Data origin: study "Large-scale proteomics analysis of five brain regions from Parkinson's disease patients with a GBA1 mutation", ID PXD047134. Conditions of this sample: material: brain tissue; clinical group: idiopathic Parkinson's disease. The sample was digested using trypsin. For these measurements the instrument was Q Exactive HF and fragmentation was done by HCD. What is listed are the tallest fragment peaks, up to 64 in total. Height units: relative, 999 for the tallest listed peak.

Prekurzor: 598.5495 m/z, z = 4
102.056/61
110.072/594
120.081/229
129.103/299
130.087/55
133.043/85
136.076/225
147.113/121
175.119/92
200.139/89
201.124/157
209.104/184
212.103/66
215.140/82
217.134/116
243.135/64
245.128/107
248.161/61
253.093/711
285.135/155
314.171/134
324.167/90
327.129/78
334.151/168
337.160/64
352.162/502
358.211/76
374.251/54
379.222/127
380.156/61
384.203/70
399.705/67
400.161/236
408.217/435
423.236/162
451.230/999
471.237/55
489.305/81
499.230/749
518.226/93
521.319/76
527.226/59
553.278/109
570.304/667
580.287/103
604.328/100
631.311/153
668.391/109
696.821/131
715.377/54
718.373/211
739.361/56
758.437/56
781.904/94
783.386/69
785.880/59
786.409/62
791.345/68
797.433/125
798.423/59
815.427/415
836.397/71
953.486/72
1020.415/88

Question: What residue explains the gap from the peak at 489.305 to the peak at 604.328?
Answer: The separation is 115.023, consistent with aspartate (D) at residue mass 115.027.

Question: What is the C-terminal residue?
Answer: K = lysine.

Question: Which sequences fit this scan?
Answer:
1) KMEEIC(cam)GGDKPFLAPNDLQTK [very strong, 99%]

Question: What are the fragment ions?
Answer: [(102.056, "imm E"), (120.081, "imm F"), (129.103, "y1-H2O"), (130.087, "y1-NH3"), (133.043, "imm C(cam)"), (147.113, "y1"), (248.161, "y2"), (327.129, "internal-PND"), (358.211, "y3-H2O"), (399.705, "y7-NH3²⁺"), (408.217, "y7²⁺"), (489.305, "y4"), (518.226, "b4"), (604.328, "y5"), (631.311, "b5"), (696.821, "b12²⁺"), (718.373, "y6"), (791.345, "b6"), (815.427, "y7"), (1020.415, "b9")]
Probably co-isolated: AHQVVEDGYEFFAKR, charge 3, m/z 599.30; its peaks: y1 175.119, b2 209.104, b3 337.160, y3 374.251, y4 521.319, y5 668.391, y6 797.433